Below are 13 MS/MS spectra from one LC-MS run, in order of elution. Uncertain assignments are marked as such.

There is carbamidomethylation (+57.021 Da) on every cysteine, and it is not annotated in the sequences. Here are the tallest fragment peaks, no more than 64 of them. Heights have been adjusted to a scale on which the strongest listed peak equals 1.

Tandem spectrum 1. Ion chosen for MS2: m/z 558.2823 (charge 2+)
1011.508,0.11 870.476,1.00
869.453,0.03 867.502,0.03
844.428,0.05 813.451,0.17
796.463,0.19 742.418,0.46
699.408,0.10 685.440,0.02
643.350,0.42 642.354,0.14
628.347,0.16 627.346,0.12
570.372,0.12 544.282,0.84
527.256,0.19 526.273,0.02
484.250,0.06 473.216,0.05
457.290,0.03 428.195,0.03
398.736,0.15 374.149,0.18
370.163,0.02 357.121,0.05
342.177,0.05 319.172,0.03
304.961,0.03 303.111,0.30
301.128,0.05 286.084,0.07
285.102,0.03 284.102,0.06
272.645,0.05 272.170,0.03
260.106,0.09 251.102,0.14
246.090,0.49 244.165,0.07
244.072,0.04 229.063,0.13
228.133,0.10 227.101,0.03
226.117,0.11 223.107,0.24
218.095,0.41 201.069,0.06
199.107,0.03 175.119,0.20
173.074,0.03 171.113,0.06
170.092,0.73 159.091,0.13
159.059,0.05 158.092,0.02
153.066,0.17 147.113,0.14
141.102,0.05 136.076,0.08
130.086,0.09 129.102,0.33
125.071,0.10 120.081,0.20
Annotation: {"158.092": "y(1)-NH3", "171.113": "AV internal", "175.119": "y(1)", "218.095": "a(2)", "226.117": "PQ internal", "228.133": "GAV internal", "229.063": "b(2)-NH3", "246.090": "b(2)", "260.106": "MGA internal", "272.645": "y(5)^2+", "285.102": "b(3)-H2O", "286.084": "b(3)-NH3", "303.111": "b(3)", "319.172": "y(3)", "357.121": "b(4)-NH3", "374.149": "b(4)", "473.216": "b(5)", "526.273": "y(5)-H2O", "527.256": "y(5)-NH3", "544.282": "y(5)", "643.350": "y(6)", "742.418": "y(7)", "813.451": "y(8)", "870.476": "y(9)"}
Proposed sequence: NMGAVVPQGSR (99%)
PTMs: none
Matched intensity: 56%
Protein match: Cleavage stimulation factor subunit 2 (Cstf2, Q8BIQ5)
Position in protein: 492-502
Organism: Mus musculus
Order not shown by the fragments: N1-M2, P7-Q8, G9-S10

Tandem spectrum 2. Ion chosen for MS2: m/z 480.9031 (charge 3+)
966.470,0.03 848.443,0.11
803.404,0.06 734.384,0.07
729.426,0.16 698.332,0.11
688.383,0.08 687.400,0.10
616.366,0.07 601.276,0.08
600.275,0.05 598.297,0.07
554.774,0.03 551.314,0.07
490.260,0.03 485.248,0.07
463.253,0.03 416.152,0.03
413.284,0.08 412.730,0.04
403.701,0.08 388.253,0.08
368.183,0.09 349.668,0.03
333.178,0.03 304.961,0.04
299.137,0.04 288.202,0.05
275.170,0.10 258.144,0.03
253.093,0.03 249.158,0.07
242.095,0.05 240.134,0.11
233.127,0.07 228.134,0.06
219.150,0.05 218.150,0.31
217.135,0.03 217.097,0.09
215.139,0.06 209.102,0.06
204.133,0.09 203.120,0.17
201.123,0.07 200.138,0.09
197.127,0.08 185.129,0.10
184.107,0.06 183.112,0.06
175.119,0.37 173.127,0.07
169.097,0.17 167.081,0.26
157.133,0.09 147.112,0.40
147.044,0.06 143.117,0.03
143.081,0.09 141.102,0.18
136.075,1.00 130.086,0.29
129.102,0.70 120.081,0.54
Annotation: {"129.102": "y(1)-H2O", "130.086": "y(1)-NH3", "136.075": "imm Y", "147.112": "y(1)", "200.138": "y(2)-H2O", "201.123": "y(2)-NH3", "218.150": "y(2)", "219.150": "y(2) isotope", "233.127": "a(2)", "240.134": "PAA internal", "258.144": "y(3)-NH3", "275.170": "y(3)", "388.253": "y(4)", "416.152": "YDH internal", "551.314": "y(5)", "554.774": "y(10)^2+", "688.383": "y(6)", "803.404": "y(7)", "966.470": "y(8)"}
Proposed sequence: YPAAAYDHYLGAK as its M+1 isotope (99%)
PTMs: none
Matched intensity: 46%
Protein match: T-box transcription factor TBX1 (Tbx1, P70323)
Position in protein: 403-415
Organism: Mus musculus
Order not shown by the fragments: Y1-A3

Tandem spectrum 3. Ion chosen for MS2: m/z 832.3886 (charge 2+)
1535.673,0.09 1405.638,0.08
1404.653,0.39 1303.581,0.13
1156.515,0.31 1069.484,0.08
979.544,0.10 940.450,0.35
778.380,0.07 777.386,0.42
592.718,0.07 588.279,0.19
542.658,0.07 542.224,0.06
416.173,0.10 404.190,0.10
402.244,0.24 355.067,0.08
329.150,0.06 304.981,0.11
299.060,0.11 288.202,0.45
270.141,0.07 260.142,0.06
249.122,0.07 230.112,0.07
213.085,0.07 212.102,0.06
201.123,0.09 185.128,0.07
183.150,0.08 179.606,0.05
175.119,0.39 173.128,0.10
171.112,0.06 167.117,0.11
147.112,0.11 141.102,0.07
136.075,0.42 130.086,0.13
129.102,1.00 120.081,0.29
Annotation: {"120.081": "imm F", "136.075": "imm Y", "175.119": "y(1)", "249.122": "TF internal", "260.142": "b(2)", "288.202": "y(2)", "402.244": "y(3)", "777.386": "y(6)", "940.450": "y(7)", "1069.484": "y(8)", "1156.515": "y(9)", "1303.581": "y(10)", "1404.653": "y(11)", "1535.673": "y(12)"}
Proposed sequence: KMTFSEYPYN(deam)NLR (85%); KMTFSEYPYNN(deam)LR (10%)
Positional isomers that this scan does not fully resolve.
PTMs: deamidation on N10
Matched intensity: 53%
Protein match: Cyclin-dependent kinase 11B (Cdk11b, P24788)
Position in protein: 662-674
Organism: Mus musculus
Order not shown by the fragments: P8-N10

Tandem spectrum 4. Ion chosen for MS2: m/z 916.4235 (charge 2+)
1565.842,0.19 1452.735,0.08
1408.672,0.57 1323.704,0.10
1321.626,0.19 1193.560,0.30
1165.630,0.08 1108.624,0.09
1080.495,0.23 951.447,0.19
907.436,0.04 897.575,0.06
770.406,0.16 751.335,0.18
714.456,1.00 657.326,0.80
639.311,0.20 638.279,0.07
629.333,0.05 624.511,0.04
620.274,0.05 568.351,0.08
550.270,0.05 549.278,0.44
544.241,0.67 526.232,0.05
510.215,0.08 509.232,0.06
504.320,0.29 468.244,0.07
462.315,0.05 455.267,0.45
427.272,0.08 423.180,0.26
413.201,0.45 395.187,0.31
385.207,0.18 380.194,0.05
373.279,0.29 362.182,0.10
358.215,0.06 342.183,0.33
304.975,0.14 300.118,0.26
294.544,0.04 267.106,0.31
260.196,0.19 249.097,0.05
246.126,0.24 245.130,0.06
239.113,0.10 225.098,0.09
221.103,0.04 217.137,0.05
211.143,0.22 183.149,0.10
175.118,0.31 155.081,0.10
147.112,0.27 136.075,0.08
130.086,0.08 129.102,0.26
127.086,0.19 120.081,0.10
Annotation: {"127.086": "a(2)", "155.081": "b(2)", "175.118": "y(1)", "395.187": "a(4)", "423.180": "b(4)", "510.215": "b(5)", "549.278": "y(4)", "638.279": "b(6)", "751.335": "y(6)", "951.447": "y(8)", "1080.495": "b(10)", "1193.560": "y(10)", "1321.626": "y(11)", "1408.672": "y(12)"}
Proposed sequence: GPMHSQLESLSDSWTR as its M+1 isotope (99%)
PTMs: none
Matched intensity: 28%
Protein match: HECT-type E3 ubiquitin transferase (Herc1, E9PZP8)
Position in protein: 1546-1561
Organism: Mus musculus
Order not shown by the fragments: G1-P2, M3-H4, L7-E8, S9-L10, S11-D12, S13-T15

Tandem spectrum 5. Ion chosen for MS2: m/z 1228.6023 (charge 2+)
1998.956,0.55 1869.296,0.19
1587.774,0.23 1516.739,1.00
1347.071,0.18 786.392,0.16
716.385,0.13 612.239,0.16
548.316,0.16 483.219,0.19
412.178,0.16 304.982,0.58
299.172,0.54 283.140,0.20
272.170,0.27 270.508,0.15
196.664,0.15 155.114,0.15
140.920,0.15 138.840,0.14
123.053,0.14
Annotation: {"272.170": "y(2)", "283.140": "PGQ internal", "299.172": "b(3)", "412.178": "PGQE internal", "483.219": "PGQEA internal", "548.316": "y(4)", "1516.739": "y(13)", "1587.774": "y(14)", "1998.956": "y(18)"}
Proposed sequence: GLQASPGQEAPSENLGSFHYLPR as its M+1 isotope (90%)
PTMs: none
Matched intensity: 59%
Protein match: DNA excision repair protein ERCC-6-like (Ercc6l, Q8BHK9)
Position in protein: 848-870
Organism: Mus musculus
Order not shown by the fragments: G1-Q3, A4-S5, P6-E9, P11-H19, Y20-L21, P22-R23

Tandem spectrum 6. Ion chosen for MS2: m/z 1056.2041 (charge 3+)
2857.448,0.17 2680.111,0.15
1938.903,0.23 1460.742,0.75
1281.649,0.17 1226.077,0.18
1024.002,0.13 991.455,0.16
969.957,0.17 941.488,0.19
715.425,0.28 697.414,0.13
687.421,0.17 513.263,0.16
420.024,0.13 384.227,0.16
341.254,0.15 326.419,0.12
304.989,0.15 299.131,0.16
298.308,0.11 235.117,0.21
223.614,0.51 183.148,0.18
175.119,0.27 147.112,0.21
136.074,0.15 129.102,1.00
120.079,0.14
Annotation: {"120.079": "imm F", "175.119": "y(1)", "299.131": "PSN internal", "341.254": "b(3)", "513.263": "PSNIT internal", "697.414": "b(7)-H2O", "715.425": "b(7)", "969.957": "y(16)^2+", "1226.077": "y(21)^2+", "1460.742": "y(12)", "1938.903": "y(16)"}
Proposed sequence: KLVSSTVPSNITPHEDPSQQFLQQSLER as its M+1 isotope (60%); other (40%)

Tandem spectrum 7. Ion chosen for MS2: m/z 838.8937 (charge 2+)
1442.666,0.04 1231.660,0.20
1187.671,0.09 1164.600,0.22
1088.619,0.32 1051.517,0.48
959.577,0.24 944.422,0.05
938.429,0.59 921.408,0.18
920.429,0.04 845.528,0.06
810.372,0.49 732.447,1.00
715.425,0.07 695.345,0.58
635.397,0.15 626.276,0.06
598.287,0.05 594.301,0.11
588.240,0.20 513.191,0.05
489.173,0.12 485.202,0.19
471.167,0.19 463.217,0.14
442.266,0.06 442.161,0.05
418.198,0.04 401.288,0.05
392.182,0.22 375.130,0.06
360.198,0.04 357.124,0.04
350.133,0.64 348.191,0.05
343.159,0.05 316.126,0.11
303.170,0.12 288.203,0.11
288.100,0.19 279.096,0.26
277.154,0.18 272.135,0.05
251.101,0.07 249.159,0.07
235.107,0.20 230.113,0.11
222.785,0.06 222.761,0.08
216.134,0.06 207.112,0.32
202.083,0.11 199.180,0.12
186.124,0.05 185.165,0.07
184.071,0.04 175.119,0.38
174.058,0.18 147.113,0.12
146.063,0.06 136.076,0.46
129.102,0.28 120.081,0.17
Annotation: {"120.081": "imm F", "136.076": "imm Y", "175.119": "y(1)", "207.112": "a(2)", "235.107": "b(2)", "249.159": "YL-CO internal", "251.101": "YD-CO internal", "272.135": "y(2)-NH3", "277.154": "YL internal", "279.096": "YD internal", "350.133": "b(3)", "360.198": "y(3)", "392.182": "DYL internal", "442.161": "YDY internal", "485.202": "a(4)", "513.191": "b(4)", "594.301": "y(5)", "598.287": "a(5)", "626.276": "b(5)", "695.345": "y(6)", "810.372": "y(7)", "920.429": "y(8)-H2O", "921.408": "y(8)-NH3", "938.429": "y(8)", "1051.517": "y(9)", "1164.600": "y(10)"}
Proposed sequence: AYDYLIQN(deam)TSFANR (99%)
PTMs: deamidation on N8
Matched intensity: 55%
Protein match: Tripeptidyl-peptidase 2 (Tpp2, Q64514)
Position in protein: 507-520
Organism: Mus musculus
Order not shown by the fragments: A1-Y2, S10-F11, A12-N13

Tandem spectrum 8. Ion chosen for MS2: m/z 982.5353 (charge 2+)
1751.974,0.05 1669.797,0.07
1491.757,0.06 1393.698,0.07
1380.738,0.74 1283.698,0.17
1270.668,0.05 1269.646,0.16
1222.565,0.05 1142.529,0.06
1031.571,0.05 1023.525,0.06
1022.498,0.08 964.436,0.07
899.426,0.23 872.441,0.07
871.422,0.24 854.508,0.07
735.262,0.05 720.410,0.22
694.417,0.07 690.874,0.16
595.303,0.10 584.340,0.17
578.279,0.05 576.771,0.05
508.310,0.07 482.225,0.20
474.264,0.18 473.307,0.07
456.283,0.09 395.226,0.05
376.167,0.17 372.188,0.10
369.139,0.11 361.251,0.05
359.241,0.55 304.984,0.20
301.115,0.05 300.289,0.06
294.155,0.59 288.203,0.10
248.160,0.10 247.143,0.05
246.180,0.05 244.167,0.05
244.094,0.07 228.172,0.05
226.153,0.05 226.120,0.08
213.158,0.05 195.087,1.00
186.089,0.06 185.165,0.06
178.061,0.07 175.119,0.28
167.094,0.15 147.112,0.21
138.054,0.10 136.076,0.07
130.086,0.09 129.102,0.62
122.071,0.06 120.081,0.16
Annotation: {"175.119": "y(1)", "185.165": "a(2)", "213.158": "b(2)", "288.203": "y(2)", "359.241": "y(3)", "372.188": "KDQ internal", "456.283": "b(4)", "474.264": "y(4)", "584.340": "b(5)", "595.303": "b(11)-H2O^2+", "690.874": "y(13)^2+", "1283.698": "y(12)", "1380.738": "y(13)", "1491.757": "y(14)-NH3"}
Proposed sequence: VLKDQPPNSVEGLLN(deam)ALR (90%)
PTMs: deamidation on N15
Matched intensity: 30%
Protein match: CYFIP-related Rac1 interactor B (Cyrib, Q921M7)
Position in protein: 287-304
Organism: Mus musculus
Order not shown by the fragments: V1-L2, K3-D4, P7-L14

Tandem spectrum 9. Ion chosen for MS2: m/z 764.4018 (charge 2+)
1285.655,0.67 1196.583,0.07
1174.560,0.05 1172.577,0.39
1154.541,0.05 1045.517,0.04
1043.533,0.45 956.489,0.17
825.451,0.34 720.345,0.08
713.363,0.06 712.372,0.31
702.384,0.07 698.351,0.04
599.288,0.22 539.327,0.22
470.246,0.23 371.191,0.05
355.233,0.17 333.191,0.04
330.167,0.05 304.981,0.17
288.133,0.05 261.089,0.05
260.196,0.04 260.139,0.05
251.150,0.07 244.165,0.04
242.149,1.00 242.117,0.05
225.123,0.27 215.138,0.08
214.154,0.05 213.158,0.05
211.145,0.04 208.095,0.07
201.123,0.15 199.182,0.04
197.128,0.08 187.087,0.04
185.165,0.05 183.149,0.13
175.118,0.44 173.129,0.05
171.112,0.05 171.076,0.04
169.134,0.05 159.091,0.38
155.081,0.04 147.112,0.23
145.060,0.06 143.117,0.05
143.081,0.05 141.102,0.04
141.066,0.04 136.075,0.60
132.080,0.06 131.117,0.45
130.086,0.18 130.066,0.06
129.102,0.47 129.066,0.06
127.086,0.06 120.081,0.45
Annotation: {"175.118": "y(1)", "214.154": "a(2)", "225.123": "b(2)-NH3", "242.149": "b(2)", "330.167": "LES internal", "355.233": "b(3)", "371.191": "QLE internal", "470.246": "y(4)", "599.288": "y(5)", "698.351": "y(12)-H2O^2+", "712.372": "y(6)", "825.451": "y(7)", "956.489": "y(8)", "1043.533": "y(9)", "1172.577": "y(10)", "1285.655": "y(11)"}
Proposed sequence: LQLESMLLETGHR as its M+1 isotope (99%)
PTMs: none
Matched intensity: 47%
Protein match: Cyclin-dependent kinase 2-interacting protein (Cinp, Q9D0V8)
Position in protein: 198-210
Organism: Mus musculus
Order not shown by the fragments: L1-Q2, T10-H12

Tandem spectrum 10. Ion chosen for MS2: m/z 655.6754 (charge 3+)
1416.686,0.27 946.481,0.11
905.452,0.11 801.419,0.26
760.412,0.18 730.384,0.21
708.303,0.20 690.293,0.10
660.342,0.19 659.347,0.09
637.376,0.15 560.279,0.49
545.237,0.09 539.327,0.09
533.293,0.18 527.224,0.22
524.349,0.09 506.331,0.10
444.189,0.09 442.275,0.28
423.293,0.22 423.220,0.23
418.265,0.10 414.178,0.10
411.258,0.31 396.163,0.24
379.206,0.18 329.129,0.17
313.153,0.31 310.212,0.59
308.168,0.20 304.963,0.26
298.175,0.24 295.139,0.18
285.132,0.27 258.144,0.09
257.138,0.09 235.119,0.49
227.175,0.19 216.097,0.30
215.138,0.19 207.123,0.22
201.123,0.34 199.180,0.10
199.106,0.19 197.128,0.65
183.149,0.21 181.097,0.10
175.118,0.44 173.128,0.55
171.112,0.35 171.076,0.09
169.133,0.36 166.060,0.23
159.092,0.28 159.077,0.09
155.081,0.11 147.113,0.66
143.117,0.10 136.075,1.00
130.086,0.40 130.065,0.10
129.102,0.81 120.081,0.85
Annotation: {"129.102": "y(1)-H2O", "130.086": "y(1)-NH3", "147.113": "y(1)", "173.128": "a(2)", "201.123": "b(2)", "258.144": "y(5)-H2O^2+", "298.175": "SLP internal", "411.258": "b(4)", "418.265": "y(4)", "533.293": "y(5)", "760.412": "y(7)", "905.452": "b(8)", "946.481": "y(9)", "1416.686": "y(13)"}
Proposed sequence: ISLPHPMEIGENLDGTLK as its M+1 isotope (99%)
PTMs: none
Matched intensity: 26%
Protein match: DNA polymerase zeta catalytic subunit (Rev3l, Q61493)
Position in protein: 942-959
Organism: Mus musculus
Order not shown by the fragments: I1-S2, L3-P4, P6-E8, G10-E11, N12-L13, G15-L17

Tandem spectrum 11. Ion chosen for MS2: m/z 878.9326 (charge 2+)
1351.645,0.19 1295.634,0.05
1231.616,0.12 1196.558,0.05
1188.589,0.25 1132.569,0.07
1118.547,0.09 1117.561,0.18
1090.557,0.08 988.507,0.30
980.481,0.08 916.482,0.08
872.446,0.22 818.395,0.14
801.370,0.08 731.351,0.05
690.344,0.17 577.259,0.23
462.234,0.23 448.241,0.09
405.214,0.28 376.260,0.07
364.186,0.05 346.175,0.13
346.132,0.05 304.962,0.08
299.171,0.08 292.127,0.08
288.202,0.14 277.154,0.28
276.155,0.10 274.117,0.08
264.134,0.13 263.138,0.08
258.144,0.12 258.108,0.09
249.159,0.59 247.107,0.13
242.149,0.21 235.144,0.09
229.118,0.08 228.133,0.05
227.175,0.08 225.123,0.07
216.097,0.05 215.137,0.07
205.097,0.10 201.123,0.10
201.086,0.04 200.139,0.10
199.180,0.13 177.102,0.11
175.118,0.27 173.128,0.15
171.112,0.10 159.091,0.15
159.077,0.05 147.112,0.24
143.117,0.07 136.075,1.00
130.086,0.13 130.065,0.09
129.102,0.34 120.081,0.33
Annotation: {"129.102": "y(1)-H2O", "130.086": "y(1)-NH3", "136.075": "imm Y", "143.117": "GL-CO internal", "147.112": "y(1)", "159.091": "imm W", "171.112": "GL internal", "201.086": "AE internal", "201.123": "ID-CO internal", "229.118": "ID internal", "242.149": "LQ internal", "249.159": "a(2)", "258.108": "AEG internal", "258.144": "y(2)-H2O", "264.134": "QY-CO internal", "276.155": "y(2)", "277.154": "b(2)", "292.127": "QY internal", "299.171": "GLQ internal", "405.214": "b(3)", "462.234": "y(3)", "577.259": "y(4)", "690.344": "y(5)", "731.351": "y(12)-H2O^2+", "801.370": "y(6)-NH3", "818.395": "y(6)", "988.507": "y(8)", "1117.561": "y(9)", "1188.589": "y(10)", "1351.645": "y(11)"}
Proposed sequence: YLQYAEGLQIDWEK as its M+1 isotope (99%)
PTMs: none
Matched intensity: 63%
Protein match: Intraflagellar transport protein 80 homolog (Ift80, Q8K057)
Position in protein: 735-748
Organism: Mus musculus
Order not shown by the fragments: Y1-L2, G7-L8

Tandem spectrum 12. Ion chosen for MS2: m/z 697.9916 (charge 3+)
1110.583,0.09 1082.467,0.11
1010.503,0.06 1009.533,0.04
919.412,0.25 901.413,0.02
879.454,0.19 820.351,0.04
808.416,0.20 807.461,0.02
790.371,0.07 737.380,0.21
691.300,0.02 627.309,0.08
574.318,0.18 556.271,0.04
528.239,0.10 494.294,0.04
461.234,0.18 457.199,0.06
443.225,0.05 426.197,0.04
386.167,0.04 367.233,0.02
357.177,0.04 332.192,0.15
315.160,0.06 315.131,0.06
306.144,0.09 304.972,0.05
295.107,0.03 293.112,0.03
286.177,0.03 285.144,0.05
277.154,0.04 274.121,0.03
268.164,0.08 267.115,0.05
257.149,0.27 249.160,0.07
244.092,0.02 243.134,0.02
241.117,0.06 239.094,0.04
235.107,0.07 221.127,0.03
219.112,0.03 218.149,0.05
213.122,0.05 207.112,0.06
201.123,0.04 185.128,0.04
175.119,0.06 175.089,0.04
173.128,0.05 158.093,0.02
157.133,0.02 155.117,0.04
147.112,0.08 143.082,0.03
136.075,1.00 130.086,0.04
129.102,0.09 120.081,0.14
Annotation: {"129.102": "y(1)-H2O", "130.086": "y(1)-NH3", "136.075": "imm Y", "143.082": "AA internal", "147.112": "y(1)", "201.123": "y(2)-NH3", "207.112": "AY-CO internal", "218.149": "y(2)", "235.107": "AY internal", "243.134": "IE internal", "244.092": "EN internal", "249.160": "YI-CO internal", "267.115": "YM-CO internal", "274.121": "MAA internal", "277.154": "YI internal", "293.112": "YE internal", "295.107": "YM internal", "306.144": "AAY internal", "315.131": "N(deam)AQ internal", "332.192": "y(3)", "357.177": "IEN internal", "386.167": "N(deam)AQA internal", "443.225": "y(4)-H2O", "461.234": "y(4)", "556.271": "b(6)", "574.318": "y(5)", "627.309": "b(7)", "737.380": "y(6)", "790.371": "b(8)", "808.416": "y(7)", "879.454": "y(8)", "919.412": "b(9)", "1010.503": "y(9)", "1082.467": "b(10)"}
Proposed sequence: VN(deam)AQAAAYEYMAAYIENAK (90%)
PTMs: deamidation on N2
Matched intensity: 70%
Protein match: COP9 signalosome complex subunit 5 (Cops5, O35864)
Position in protein: 107-125
Organism: Mus musculus
Order not shown by the fragments: V1-A6

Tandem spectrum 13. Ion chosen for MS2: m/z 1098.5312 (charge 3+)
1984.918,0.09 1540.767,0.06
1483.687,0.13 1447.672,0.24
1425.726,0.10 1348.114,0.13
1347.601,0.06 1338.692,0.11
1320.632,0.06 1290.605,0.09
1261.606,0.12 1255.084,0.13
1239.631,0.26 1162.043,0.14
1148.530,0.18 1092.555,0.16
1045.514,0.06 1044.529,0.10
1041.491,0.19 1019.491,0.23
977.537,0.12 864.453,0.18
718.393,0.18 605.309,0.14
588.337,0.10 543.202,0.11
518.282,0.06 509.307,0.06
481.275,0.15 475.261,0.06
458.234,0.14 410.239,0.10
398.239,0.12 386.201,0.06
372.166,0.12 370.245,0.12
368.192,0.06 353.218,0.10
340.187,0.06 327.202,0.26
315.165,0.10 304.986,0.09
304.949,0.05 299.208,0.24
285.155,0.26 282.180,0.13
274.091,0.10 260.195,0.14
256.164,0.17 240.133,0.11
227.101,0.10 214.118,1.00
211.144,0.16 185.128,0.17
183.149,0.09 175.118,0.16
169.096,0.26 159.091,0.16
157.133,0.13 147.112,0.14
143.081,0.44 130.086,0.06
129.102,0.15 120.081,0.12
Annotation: {"129.102": "y(1)-H2O", "130.086": "y(1)-NH3", "143.081": "b(2)", "147.112": "y(1)", "157.133": "AL-CO internal", "159.091": "imm W", "185.128": "AL internal", "214.118": "b(3)", "256.164": "AAL internal", "260.195": "y(2)", "285.155": "VNA internal", "299.208": "a(4)", "315.165": "TVN internal", "327.202": "b(4)", "370.245": "a(5)", "372.166": "NAW internal", "386.201": "ATVN internal", "398.239": "b(5)", "481.275": "b(6)-H2O", "518.282": "y(4)", "605.309": "y(5)", "718.393": "y(6)", "1019.491": "y(9)", "1148.530": "y(10)", "1162.043": "y(20)^2+", "1255.084": "y(21)^2+", "1261.606": "y(11)", "1290.605": "y(22)^2+", "1347.601": "y(23)^2+", "1348.114": "y(23)^2+ isotope", "1447.672": "y(12)"}
Proposed sequence: AAALATVNAWAEQ(deam)TGMKEWLEGEDLSEELK as its M+2 isotope (60%); AAALATVNAWAEQTGMKEWLEGEDLSEELK as its M+3 isotope (25%); AAALATVN(deam)AWAEQTGMKEWLEGEDLSEELK as its M+2 isotope (5%)
Either deamidation, or the instrument picked a heavier isotope.
Protein match: Cytoskeleton-associated protein 5 (Ckap5, A2AGT5)
Position in protein: 959-988
Organism: Mus musculus

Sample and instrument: Sample organism: Mus musculus. The peptides result from digestion with trypsin. Data were collected with HCD fragmentation on Q Exactive HF.